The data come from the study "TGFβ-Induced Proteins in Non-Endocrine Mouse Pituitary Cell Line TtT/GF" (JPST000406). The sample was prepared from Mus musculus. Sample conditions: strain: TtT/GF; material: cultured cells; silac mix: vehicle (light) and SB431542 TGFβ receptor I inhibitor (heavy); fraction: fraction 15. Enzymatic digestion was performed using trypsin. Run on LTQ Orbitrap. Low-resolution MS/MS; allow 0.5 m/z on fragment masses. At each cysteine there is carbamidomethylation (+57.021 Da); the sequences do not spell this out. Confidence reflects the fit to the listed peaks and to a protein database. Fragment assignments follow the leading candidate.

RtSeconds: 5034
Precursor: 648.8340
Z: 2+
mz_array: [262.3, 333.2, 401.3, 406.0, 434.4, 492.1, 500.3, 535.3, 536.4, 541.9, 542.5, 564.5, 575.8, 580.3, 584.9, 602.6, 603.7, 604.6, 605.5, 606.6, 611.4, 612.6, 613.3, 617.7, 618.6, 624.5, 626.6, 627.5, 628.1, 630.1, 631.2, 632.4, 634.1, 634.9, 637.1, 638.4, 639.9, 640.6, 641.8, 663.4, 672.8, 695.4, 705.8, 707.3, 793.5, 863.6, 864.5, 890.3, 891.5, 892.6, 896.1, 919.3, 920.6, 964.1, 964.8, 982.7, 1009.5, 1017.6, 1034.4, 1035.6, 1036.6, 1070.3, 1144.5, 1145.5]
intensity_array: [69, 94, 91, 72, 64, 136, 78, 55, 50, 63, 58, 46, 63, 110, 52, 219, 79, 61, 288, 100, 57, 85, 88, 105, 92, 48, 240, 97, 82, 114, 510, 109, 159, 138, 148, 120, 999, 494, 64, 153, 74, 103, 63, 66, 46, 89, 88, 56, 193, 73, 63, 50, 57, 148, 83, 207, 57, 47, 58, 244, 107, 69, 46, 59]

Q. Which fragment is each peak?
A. y4 = 500.3; y5 +Y = 663.4; y7 +SL = 863.6; y9 +AT = 1035.6; b2 +NF = 262.3; b3 +A = 333.2; b10 = 1144.5; y9-18 = 1017.6; precursor-18^2 = 639.9; y9 iso1 = 1036.6

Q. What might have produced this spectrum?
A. NFATSLYSM[+15.9949]IK[+6.0201], 0.98

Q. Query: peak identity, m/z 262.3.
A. m/z 262.3 represents b2, namely the first 2 residues (NF), charge 1+.

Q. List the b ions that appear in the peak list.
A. b2, b3 and b10.

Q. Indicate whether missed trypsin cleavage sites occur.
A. No missed cleavages.

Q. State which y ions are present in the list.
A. y4, y5, y7 and y9.